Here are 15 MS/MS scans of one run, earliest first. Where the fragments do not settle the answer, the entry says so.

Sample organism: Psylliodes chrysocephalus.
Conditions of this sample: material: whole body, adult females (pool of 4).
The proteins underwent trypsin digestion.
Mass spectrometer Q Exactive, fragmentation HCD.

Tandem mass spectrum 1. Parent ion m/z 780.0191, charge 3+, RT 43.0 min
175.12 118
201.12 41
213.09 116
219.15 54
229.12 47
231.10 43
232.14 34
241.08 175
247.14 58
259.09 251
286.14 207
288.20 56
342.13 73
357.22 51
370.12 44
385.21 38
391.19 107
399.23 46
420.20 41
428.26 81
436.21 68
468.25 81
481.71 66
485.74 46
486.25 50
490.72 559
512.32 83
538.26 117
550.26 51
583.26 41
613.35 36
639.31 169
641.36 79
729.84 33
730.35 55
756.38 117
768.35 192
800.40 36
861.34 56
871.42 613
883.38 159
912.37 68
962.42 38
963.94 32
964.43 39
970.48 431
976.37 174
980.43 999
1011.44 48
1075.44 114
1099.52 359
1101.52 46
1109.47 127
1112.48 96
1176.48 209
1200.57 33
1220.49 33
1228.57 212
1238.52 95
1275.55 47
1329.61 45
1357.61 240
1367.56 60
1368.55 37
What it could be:
- RLEIEDDVEEEPDETFSER via the M+1 peak [secure]
Fragment matches: y1+ = 175.12, y3+ = 391.19, y4+ = 538.26, y5+ = 639.31, y6+ = 768.35, y7+ = 883.38, y8+ = 980.43, y8++ = 490.72, y9+ = 1109.47, y10+ = 1238.52, y11+ = 1367.56, b3+ = 399.23, b4+ = 512.32, b5+ = 641.36, b6+ = 756.38, b7+ = 871.42, b7++ = 436.21, b8+ = 970.48, b8++ = 485.74, b9+ = 1099.52, b9++ = 550.26, b10+ = 1228.57, b11+ = 1357.61, y8-H2O+ = 962.42, y8-H2O++ = 481.71, y10-H2O+ = 1220.49, a10+ = 1200.57, a11+ = 1329.61, int(VE-CO) = 201.12, int(PD) = 213.09, int(VE) = 229.12, int(ET) = 231.10, int(EE-H2O) = 241.08, int(EE) = 259.09, int(EPD) = 342.13

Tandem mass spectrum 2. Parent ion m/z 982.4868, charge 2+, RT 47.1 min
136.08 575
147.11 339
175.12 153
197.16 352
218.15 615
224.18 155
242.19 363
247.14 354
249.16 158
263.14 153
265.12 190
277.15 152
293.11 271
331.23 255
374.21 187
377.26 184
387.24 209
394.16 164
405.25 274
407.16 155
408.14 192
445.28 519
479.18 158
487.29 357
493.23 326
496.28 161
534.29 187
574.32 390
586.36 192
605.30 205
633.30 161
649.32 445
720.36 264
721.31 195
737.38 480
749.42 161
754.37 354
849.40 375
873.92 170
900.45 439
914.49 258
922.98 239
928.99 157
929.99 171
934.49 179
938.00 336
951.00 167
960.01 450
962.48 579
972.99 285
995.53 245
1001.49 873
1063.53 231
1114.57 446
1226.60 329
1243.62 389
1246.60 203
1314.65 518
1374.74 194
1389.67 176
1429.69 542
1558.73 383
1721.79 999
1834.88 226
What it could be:
- KIYEDAEITYYENLAK via the M+1 peak [secure]
Fragment matches: y1+ = 147.11, y2+ = 218.15, y3+ = 331.23, y4+ = 445.28, y5+ = 574.32, y6+ = 737.38, y7+ = 900.45, y8+ = 1001.49, y9+ = 1114.57, y10+ = 1243.62, y11+ = 1314.65, y12+ = 1429.69, y13+ = 1558.73, y14+ = 1721.79, y15+ = 1834.88, b2+ = 242.19, b3+ = 405.25, b4+ = 534.29, b5+ = 649.32, b6+ = 720.36, b7+ = 849.40, b8+ = 962.48, b9+ = 1063.53, b10+ = 1226.60, b11+ = 1389.67, b2-H2O+ = 224.18, b3-H2O+ = 387.24, b10-NH3++ = 605.30, a3+ = 377.26, a8+ = 934.49, precursor-H2O++ = 972.99, int(IY-CO) = 249.16, int(TY) = 265.12, int(IY) = 277.15, int(YE) = 293.11, int(YEN) = 407.16, int(YEDA) = 479.18, imm(Y) = 136.08

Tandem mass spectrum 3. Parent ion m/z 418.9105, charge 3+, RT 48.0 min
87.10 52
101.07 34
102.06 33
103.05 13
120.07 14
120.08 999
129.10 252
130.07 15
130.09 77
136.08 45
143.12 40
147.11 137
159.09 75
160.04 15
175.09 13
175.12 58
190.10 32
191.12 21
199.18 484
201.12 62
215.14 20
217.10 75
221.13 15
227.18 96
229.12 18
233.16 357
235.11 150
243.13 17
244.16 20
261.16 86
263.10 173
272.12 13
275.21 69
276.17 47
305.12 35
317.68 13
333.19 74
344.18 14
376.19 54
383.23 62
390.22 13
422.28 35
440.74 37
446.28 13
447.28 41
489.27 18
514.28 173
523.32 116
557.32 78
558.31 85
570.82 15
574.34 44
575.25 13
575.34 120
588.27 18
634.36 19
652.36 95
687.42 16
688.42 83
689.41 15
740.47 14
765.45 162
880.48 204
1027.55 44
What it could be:
- IIFDLETFKK via the M+1 peak [secure]
Fragment matches: y1+ = 147.11, y2+ = 275.21, y3+ = 422.28, y4+ = 523.32, y5+ = 652.36, y6+ = 765.45, y6++ = 383.23, y7+ = 880.48, y7++ = 440.74, y8+ = 1027.55, y8++ = 514.28, y9++ = 570.82, b2+ = 227.18, b4+ = 489.27, y1-H2O+ = 129.10, y1-NH3+ = 130.09, y5-H2O+ = 634.36, y5-H2O++ = 317.68, a2+ = 199.18, int(DL-CO) = 201.12, int(LE-CO) = 215.14, int(DL) = 229.12, int(IF-CO) = 233.16, int(FD-CO) = 235.11, int(LE) = 243.13, int(IF) = 261.16, int(FD) = 263.10, int(FK) = 276.17, int(LET) = 344.18, int(IFD) = 376.19, imm(E) = 102.06, imm(F) = 120.08

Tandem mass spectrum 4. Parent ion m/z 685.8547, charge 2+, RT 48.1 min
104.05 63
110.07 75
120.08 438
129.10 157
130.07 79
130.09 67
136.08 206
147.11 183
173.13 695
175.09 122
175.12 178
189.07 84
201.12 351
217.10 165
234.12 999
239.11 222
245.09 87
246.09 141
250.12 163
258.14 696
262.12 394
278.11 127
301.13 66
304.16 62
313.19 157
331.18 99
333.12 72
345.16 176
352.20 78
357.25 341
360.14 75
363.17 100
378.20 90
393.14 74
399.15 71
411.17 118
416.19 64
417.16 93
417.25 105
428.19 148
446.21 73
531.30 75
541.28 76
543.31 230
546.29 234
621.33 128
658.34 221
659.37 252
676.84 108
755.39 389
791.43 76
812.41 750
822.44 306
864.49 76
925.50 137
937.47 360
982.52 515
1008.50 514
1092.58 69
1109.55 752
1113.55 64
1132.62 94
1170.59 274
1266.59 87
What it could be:
- SLGMGLGPN(+0.98)GEPLK [secure]
Fragment matches: y1+ = 147.11, y3+ = 357.25, y5+ = 543.31, y6+ = 658.34, y7+ = 755.39, y7++ = 378.20, y8+ = 812.41, y9+ = 925.50, y10+ = 982.52, y12+ = 1170.59, b2+ = 201.12, b3+ = 258.14, b5+ = 446.21, y1-H2O+ = 129.10, y1-NH3+ = 130.09, b5-H2O+ = 428.19, b6-H2O+ = 541.28, a2+ = 173.13, precursor-H2O++ = 676.84, int(GM) = 189.07, int(GMG) = 246.09, imm(M) = 104.05

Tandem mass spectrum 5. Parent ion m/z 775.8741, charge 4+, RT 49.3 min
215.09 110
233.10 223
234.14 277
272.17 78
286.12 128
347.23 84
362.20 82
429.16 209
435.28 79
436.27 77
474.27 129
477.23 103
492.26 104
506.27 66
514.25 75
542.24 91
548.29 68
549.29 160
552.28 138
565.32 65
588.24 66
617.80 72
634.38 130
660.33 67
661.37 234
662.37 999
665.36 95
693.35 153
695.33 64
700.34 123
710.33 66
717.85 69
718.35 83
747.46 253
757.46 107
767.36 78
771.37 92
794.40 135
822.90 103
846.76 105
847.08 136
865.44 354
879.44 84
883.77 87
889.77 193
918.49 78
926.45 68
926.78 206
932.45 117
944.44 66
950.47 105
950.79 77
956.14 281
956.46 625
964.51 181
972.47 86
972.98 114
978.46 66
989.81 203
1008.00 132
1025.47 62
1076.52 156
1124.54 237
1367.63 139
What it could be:
- MTAQEC(+57.02)LIHAWLSGDHSDKTQVIDQSK via the M+2 peak [secure]
Fragment matches: y2+ = 234.14, y3+ = 362.20, y4+ = 477.23, y8+ = 918.49, y12++ = 693.35, y15++ = 822.90, y16++ = 879.44, y17++ = 972.47, y18++ = 1008.00, y19++ = 1076.52, y22+++ = 846.76, y23+++ = 889.77, y24+++ = 932.45, y25+++ = 956.14, y26+++ = 989.81, b2+ = 233.10, b13++ = 771.37, y20-NH3++ = 1124.54, b2-H2O+ = 215.09, b3-H2O+ = 286.12, int(LIHA) = 435.28, y17++ isotope = 972.98

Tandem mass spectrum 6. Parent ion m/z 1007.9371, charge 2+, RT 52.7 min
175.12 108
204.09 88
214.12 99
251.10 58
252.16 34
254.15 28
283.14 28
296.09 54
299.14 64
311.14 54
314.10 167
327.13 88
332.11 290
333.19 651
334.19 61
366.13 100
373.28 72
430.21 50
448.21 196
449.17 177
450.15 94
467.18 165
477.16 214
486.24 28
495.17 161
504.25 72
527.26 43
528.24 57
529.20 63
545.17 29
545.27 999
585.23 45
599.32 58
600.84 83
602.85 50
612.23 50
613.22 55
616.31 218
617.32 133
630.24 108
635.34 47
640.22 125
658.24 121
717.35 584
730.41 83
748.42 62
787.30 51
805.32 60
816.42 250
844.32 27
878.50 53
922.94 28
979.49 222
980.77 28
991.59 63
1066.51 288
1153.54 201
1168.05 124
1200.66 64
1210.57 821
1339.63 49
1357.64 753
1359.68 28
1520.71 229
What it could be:
- ESDYYFGSSYVTAPN(+0.98)GTR [secure]
Fragment matches: y1+ = 175.12, y3+ = 333.19, y4+ = 448.21, y5+ = 545.27, y6+ = 616.31, y7+ = 717.35, y8+ = 816.42, y9+ = 979.49, y10+ = 1066.51, y11+ = 1153.54, y12+ = 1210.57, y13+ = 1357.64, y14+ = 1520.71, b3+ = 332.11, b4+ = 495.17, b5+ = 658.24, y4-H2O+ = 430.21, y5-H2O+ = 527.26, y5-NH3+ = 528.24, y13-H2O+ = 1339.63, b3-H2O+ = 314.10, b4-H2O+ = 477.16, b5-H2O+ = 640.22, b6-H2O+ = 787.30, a4+ = 467.18, a5+ = 630.24, int(SY) = 251.10, int(YF-CO) = 283.14, int(YY-CO) = 299.14, int(YF) = 311.14, int(YY) = 327.13, int(SDY) = 366.13, int(SDYY) = 529.20

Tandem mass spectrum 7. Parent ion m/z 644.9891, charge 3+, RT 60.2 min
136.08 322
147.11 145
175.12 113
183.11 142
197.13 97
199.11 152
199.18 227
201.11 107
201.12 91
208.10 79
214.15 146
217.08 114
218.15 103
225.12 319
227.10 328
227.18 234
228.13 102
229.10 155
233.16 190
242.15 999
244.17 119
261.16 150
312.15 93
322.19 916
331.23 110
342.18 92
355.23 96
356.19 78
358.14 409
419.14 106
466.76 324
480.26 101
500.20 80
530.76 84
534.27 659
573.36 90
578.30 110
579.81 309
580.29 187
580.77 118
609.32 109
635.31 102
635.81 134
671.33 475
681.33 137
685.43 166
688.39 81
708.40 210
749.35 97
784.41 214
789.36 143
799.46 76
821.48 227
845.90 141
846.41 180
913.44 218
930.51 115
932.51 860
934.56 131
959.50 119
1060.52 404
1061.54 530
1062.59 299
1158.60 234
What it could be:
- IQLSESDVFEIHPDFR via the M+1 peak [secure]
Fragment matches: y1+ = 175.12, y2+ = 322.19, y4+ = 534.27, y5+ = 671.33, y6+ = 784.41, y7+ = 913.44, y8+ = 1060.52, y8++ = 530.76, y11++ = 681.33, y13++ = 789.36, y14++ = 845.90, b2+ = 242.15, b3+ = 355.23, b2-NH3+ = 225.12, a2+ = 214.15, int(SESD) = 419.14, y14++ isotope = 846.41

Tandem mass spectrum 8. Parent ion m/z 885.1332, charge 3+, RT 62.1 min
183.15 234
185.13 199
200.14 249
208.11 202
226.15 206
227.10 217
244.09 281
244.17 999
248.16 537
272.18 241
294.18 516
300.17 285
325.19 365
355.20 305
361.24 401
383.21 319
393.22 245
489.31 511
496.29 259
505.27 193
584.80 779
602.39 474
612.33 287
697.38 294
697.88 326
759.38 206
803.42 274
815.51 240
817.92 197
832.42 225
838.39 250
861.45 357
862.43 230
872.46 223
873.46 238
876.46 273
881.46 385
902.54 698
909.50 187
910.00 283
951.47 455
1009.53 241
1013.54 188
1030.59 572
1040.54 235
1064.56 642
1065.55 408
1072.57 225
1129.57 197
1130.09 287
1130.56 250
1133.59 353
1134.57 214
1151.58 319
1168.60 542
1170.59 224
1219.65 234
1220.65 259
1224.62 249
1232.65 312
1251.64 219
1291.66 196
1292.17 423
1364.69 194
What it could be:
- ALNC(+57.02)LEHLLSVNEQQSNVIQITK via the M+2 peak [secure]
Fragment matches: y2+ = 248.16, y3+ = 361.24, y4+ = 489.31, y5+ = 602.39, y7+ = 815.51, y8+ = 902.54, y9+ = 1030.59, y18++ = 1040.54, b2+ = 185.13, b7+ = 838.39, b8+ = 951.47, b9+ = 1064.56, b10+ = 1151.58, b12+ = 1364.69, y20-NH3++ = 1168.60, b10-H2O+ = 1133.59, b10-NH3+ = 1134.57, b11-H2O+ = 1232.65

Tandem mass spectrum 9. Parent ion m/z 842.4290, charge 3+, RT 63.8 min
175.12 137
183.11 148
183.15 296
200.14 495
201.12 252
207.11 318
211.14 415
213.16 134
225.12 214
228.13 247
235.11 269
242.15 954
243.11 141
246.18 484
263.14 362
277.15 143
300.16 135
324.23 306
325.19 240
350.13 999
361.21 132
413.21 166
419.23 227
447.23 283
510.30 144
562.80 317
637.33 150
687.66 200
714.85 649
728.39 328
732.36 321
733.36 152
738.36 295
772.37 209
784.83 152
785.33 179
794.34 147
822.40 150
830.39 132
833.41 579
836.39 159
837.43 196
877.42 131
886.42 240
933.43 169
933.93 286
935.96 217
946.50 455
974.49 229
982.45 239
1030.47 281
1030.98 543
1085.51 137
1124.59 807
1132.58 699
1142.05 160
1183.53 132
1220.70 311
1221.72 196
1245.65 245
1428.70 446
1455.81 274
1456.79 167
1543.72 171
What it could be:
- IQLGNQVEVDPEDIHVTFEDVK via the M+1 peak [secure]
Fragment matches: y2+ = 246.18, y3+ = 361.21, y5+ = 637.33, y6+ = 738.36, y7+ = 837.43, y7++ = 419.23, y8+ = 974.49, y12+ = 1428.70, y12++ = 714.85, y13+ = 1543.72, y13++ = 772.37, y15++ = 886.42, y16++ = 935.96, y19++ = 1085.51, y20++ = 1142.05, b2+ = 242.15, y15-H2O++ = 877.42, b2-NH3+ = 225.12, int(QLGN) = 413.21

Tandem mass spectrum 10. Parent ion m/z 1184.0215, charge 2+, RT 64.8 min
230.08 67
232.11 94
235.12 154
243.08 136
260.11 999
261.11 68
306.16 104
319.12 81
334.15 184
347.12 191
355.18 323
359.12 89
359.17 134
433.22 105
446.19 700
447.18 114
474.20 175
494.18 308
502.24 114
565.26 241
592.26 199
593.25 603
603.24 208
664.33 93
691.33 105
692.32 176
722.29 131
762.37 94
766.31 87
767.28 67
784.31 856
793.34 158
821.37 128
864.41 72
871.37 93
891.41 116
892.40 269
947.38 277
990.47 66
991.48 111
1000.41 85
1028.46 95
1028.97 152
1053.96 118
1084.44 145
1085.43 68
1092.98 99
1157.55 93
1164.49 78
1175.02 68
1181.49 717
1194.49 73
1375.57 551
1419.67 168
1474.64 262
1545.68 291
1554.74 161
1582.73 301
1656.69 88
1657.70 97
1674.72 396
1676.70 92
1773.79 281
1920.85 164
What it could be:
- VC(+57.02)WFVEAVGHPHYPFNDEY via the M+1 peak [secure]
Fragment matches: y6+ = 784.31, y7+ = 947.38, y8+ = 1084.44, y9+ = 1181.49, y11+ = 1375.57, y12+ = 1474.64, y13+ = 1545.68, y14+ = 1674.72, y15+ = 1773.79, y16+ = 1920.85, y17++ = 1053.96, b2+ = 260.11, b3+ = 446.19, b4+ = 593.25, b5+ = 692.32, b6+ = 821.37, b7+ = 892.40, b8+ = 991.48, b12+ = 1419.67, b13+ = 1582.73, b17++ = 1028.46, b18++ = 1092.98, y6-H2O+ = 766.31, y6-NH3+ = 767.28, y14-NH3+ = 1657.70, a2+ = 232.11, a4+ = 565.26, a5+ = 664.33, a7+ = 864.41, a13+ = 1554.74, int(ND) = 230.08, int(HP) = 235.12, int(WF-CO) = 306.16, int(C(+57.02)W-CO) = 319.12, int(WF) = 334.15, int(C(+57.02)W) = 347.12, int(NDE) = 359.12, int(PFN) = 359.17, int(WFV) = 433.22, int(PFND) = 474.20, int(C(+57.02)WF) = 494.18, int(PFNDE) = 603.24, b17++ isotope = 1028.97

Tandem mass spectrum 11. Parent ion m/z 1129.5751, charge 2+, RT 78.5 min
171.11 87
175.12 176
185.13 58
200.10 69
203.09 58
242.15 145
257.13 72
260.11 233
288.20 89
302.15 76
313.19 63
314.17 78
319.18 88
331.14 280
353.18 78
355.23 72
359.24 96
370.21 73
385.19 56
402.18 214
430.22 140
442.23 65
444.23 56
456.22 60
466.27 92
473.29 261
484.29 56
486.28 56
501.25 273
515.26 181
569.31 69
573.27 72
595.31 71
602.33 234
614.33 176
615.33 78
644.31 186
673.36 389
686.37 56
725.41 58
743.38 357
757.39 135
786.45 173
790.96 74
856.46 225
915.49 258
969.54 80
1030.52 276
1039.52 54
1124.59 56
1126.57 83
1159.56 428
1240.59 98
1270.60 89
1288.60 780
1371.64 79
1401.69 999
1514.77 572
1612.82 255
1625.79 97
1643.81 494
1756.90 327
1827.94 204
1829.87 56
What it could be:
- VAMQALEILEEDELAENALR via the M+1 peak [secure]
Fragment matches: y1+ = 175.12, y2+ = 288.20, y3+ = 359.24, y4+ = 473.29, y5+ = 602.33, y6+ = 673.36, y7+ = 786.45, y8+ = 915.49, y9+ = 1030.52, y10+ = 1159.56, y11+ = 1288.60, y12+ = 1401.69, y13+ = 1514.77, y14+ = 1643.81, y15+ = 1756.90, y16+ = 1827.94, b2+ = 171.11, b3+ = 302.15, b4+ = 430.22, b5+ = 501.25, b6+ = 614.33, b7+ = 743.38, b8+ = 856.46, b9+ = 969.54, y11-H2O+ = 1270.60, y14-H2O+ = 1625.79, int(AL) = 185.13, int(QA) = 200.10, int(AM) = 203.09, int(MQ) = 260.11, int(QAL) = 313.19, int(ALE) = 314.17, int(AMQ) = 331.14, int(AMQA) = 402.18, int(QALE) = 442.23, int(MQAL) = 444.23

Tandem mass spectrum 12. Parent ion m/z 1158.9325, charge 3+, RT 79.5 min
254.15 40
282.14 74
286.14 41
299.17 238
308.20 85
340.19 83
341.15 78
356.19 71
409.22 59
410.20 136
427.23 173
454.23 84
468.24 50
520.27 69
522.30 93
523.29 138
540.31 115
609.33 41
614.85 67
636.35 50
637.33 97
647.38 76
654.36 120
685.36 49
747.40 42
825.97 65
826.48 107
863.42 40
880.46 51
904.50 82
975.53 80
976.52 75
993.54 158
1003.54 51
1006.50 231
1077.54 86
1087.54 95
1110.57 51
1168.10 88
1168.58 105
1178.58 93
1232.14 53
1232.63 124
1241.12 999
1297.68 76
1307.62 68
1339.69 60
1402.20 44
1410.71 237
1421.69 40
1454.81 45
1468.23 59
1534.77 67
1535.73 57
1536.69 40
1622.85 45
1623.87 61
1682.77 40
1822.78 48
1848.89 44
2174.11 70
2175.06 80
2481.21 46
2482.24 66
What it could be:
- QAVQINPELPPLPDINSLNLETAPSHYFIDK via the M+1 peak [secure]
Fragment matches: y4+ = 522.30, y5+ = 685.36, y8+ = 1006.50, y9+ = 1077.54, y10+ = 1178.58, y11+ = 1307.62, y13+ = 1534.77, y16+ = 1848.89, y19+ = 2174.11, y19++ = 1087.54, y22++ = 1241.12, y23++ = 1297.68, y25++ = 1410.71, b3+ = 299.17, b4+ = 427.23, b5+ = 540.31, b6+ = 654.36, b8+ = 880.46, b9+ = 993.54, y22-H2O++ = 1232.14, y22-NH3++ = 1232.63, y25-NH3++ = 1402.20, b3-NH3+ = 282.14, b4-H2O+ = 409.22, b4-NH3+ = 410.20, b5-NH3+ = 523.29, b6-H2O+ = 636.35, b6-NH3+ = 637.33, b8-NH3+ = 863.42, b9-H2O+ = 975.53, b9-NH3+ = 976.52, b27-NH3++ = 1468.23, int(LPP) = 308.20, int(PEL) = 340.19, int(NPE) = 341.15, int(QIN) = 356.19, int(INPE) = 454.23, int(PELPPL) = 647.38

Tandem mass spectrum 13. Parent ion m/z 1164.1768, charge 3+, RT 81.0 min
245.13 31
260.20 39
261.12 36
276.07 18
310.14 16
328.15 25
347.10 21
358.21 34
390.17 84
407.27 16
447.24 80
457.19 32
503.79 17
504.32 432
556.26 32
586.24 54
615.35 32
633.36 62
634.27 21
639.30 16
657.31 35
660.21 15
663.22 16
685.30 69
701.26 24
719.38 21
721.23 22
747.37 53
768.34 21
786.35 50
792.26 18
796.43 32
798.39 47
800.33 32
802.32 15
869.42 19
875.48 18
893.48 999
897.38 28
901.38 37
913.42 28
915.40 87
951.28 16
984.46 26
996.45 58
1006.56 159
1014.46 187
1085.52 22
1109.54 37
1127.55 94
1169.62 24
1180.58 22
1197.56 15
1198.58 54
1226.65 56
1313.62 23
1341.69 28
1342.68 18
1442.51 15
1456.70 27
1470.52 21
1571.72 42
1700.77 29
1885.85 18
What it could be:
- LTDPETEEVLADC(+57.02)MGQEDDDGYIPYEPFLK via the M+1 peak [secure]
Fragment matches: y2+ = 260.20, y3+ = 407.27, y4+ = 504.32, y5+ = 633.36, y6+ = 796.43, y7+ = 893.48, y7++ = 447.24, y8+ = 1006.56, y8++ = 503.79, y9+ = 1169.62, y10+ = 1226.65, y12+ = 1456.70, y13+ = 1571.72, y14+ = 1700.77, y16+ = 1885.85, b5+ = 556.26, b6+ = 657.31, b7+ = 786.35, b8+ = 915.40, b9+ = 1014.46, b10+ = 1127.55, b11+ = 1198.58, b12+ = 1313.62, y5-H2O+ = 615.35, b6-H2O+ = 639.30, b7-H2O+ = 768.34, b8-H2O+ = 897.38, b9-H2O+ = 996.45, b10-H2O+ = 1109.54, b11-H2O+ = 1180.58, int(PF) = 245.13, int(PY) = 261.12, int(DC(+57.02)) = 276.07, int(PET-H2O) = 310.14, int(PET) = 328.15, int(ADC(+57.02)) = 347.10, int(PFL) = 358.21, int(PYE) = 390.17, int(PETE) = 457.19, int(PETEE) = 586.24, int(PETEEV) = 685.30, int(PYEPFL) = 747.37

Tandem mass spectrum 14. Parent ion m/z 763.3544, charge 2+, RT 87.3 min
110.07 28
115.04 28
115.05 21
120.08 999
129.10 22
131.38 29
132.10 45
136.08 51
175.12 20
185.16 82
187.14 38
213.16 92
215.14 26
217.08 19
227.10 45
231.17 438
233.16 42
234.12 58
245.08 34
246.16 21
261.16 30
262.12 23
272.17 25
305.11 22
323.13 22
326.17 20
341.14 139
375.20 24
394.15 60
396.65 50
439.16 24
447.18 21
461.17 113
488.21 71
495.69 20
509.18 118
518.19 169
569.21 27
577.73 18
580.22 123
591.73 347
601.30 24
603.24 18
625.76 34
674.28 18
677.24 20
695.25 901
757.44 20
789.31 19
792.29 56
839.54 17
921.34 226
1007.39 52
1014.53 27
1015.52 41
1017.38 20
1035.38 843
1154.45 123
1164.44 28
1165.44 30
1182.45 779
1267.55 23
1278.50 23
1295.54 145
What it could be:
- C(+39.99)IHDADPENFIVL [favoured]
Fragment matches: y1+ = 132.10, y2+ = 231.17, b3+ = 394.15, b4+ = 509.18, b5+ = 580.22, b6+ = 695.25, b7+ = 792.29, b7++ = 396.65, b8+ = 921.34, b8++ = 461.17, b9+ = 1035.38, b9++ = 518.19, b10+ = 1182.45, b10++ = 591.73, b11+ = 1295.54, y2-H2O+ = 213.16, b6-H2O+ = 677.24, b9-H2O+ = 1017.38, b10-H2O+ = 1164.44, b11-NH3+ = 1278.50, a9+ = 1007.39, a10+ = 1154.45, int(PE) = 227.10, int(FI-CO) = 233.16, int(NF-CO) = 234.12, int(FI) = 261.16, int(NF) = 262.12, int(PEN-H2O) = 323.13, int(PEN) = 341.14, int(NFI) = 375.20, int(HDAD) = 439.16, int(PENF) = 488.21, int(PENFI) = 601.30, imm(H) = 110.07, imm(F) = 120.08, b10-H2O+ isotope = 1165.44

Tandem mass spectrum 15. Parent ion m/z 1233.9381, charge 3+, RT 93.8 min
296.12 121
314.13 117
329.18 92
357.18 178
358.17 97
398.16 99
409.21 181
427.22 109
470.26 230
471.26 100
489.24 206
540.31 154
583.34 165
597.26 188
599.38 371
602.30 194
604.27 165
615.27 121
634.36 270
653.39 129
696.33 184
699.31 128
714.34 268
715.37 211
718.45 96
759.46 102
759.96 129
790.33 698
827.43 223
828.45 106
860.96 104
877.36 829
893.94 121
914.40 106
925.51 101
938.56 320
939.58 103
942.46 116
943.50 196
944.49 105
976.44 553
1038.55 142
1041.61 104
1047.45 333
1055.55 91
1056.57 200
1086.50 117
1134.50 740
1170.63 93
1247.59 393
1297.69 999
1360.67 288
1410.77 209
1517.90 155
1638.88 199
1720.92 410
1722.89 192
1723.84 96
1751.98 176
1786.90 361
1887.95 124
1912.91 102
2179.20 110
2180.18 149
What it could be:
- EQSAQAVIDIDDLDNLATPESILLSAVSGEDAQDR via the M+1 peak [probable]
Fragment matches: y4+ = 489.24, y5+ = 604.27, y7+ = 790.33, y8+ = 877.36, y9+ = 976.44, y11+ = 1134.50, y12+ = 1247.59, y13+ = 1360.67, y17+ = 1786.90, y17++ = 893.94, y18+ = 1887.95, b6+ = 615.27, b7+ = 714.34, b8+ = 827.43, b9+ = 942.46, b10+ = 1055.55, b18+ = 1912.91, b4-H2O+ = 398.16, b6-H2O+ = 597.26, b7-H2O+ = 696.33, int(PES-H2O) = 296.12, int(PES) = 314.13, int(SAQA) = 358.17, int(PESI) = 427.22, int(PESILL) = 653.39